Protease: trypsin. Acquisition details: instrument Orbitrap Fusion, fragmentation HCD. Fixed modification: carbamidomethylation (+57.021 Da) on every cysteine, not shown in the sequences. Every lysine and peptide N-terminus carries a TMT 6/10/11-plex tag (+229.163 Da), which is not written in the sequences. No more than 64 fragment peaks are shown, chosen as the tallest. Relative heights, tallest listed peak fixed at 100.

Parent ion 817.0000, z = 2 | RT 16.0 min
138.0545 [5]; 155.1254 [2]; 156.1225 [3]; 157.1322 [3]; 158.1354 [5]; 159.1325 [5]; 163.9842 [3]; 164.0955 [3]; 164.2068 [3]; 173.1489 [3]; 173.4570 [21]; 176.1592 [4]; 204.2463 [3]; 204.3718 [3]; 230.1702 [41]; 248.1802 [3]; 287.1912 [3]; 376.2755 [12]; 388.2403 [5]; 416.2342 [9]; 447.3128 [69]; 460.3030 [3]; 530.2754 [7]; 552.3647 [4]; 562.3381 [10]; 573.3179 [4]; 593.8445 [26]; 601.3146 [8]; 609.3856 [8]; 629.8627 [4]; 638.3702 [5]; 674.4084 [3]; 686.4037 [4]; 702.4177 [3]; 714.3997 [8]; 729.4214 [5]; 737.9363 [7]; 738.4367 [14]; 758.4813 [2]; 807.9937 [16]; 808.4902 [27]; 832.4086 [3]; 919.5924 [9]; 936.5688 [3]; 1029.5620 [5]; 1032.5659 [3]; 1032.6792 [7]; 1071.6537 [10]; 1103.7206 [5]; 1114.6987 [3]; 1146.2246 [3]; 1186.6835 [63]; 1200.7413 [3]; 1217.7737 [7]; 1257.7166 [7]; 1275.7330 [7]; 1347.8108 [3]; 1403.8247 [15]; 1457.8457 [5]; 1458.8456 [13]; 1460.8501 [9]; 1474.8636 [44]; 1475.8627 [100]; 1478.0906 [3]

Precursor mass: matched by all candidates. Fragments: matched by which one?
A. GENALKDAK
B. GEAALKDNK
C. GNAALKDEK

The answer is A.

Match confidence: very high, 99%
What each peak is:
376.2755: y1+
447.3128: y2+
562.3381: y3+
919.5924: y4+
460.3030: y4++
1032.6792: y5+
1103.7206: y6+
552.3647: y6++
1217.7737: y7+
609.3856: y7++
287.1912: b1+
416.2342: b2+
530.2754: b3+
601.3146: b4+
714.3997: b5+
1071.6537: b6+
1186.6835: b7+
593.8445: b7++
1257.7166: b8+
1200.7413: y7-NH3+
388.2403: a2+
573.3179: a4+
686.4037: a5+
807.9937: parent-H2O++
808.4902: parent-NH3++
230.1702: intact tag